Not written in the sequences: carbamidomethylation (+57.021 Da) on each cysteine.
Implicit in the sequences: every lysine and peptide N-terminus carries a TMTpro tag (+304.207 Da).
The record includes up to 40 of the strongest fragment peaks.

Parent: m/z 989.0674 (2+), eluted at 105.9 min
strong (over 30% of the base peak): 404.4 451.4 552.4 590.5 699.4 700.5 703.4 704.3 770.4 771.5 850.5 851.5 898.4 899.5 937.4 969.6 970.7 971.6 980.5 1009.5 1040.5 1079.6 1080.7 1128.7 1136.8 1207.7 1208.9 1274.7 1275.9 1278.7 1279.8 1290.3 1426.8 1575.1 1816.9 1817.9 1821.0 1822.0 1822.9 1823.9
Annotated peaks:
y1 451.4
y2 552.4
y3 699.4
y4 770.4
y6 898.4
y7 969.6
y8 1040.5
y10 1274.7
b1 404.4
b3 590.5
b4 703.4
b5 850.5
b6 937.4
b8 1079.6
b9 1136.8
b10 1207.7
b11 1278.7
Putative peptide: VGEIFSAAGAAFTK
Estimated confidence: 99%
Modifications: only the fixed ones | Explained intensity: 40% | Protein's organism: Homo sapiens

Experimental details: The sample was taken from Homo sapiens. The study maps ERK-dependent protein and phosphosite changes in KRAS mutant pancreatic cancer cell lines treated with the selective ERK1/2 inhibitor SCH772984 or DMSO for 1 and 24 h. Each cell line forms one TMTpro 16-plex set (quadruplicates per condition and time), fractionated by high-pH reversed phase and analysed for global proteome and Fe-NTA/TiO2-enriched phosphoproteome. The sample: material: cultured cells; health: pancreatic ductal adenocarcinoma (KRAS mutant); extract: total peptides (global proteome); multiplexed conditions: SCH772984 1 uM vs vehicle (DMSO), 1 h and 24 h; fraction: 8. Digest: trypsin. Peptides were fragmented with CID and the spectra were recorded on Orbitrap Fusion Lumos. Fragment tolerance: 0.5 m/z.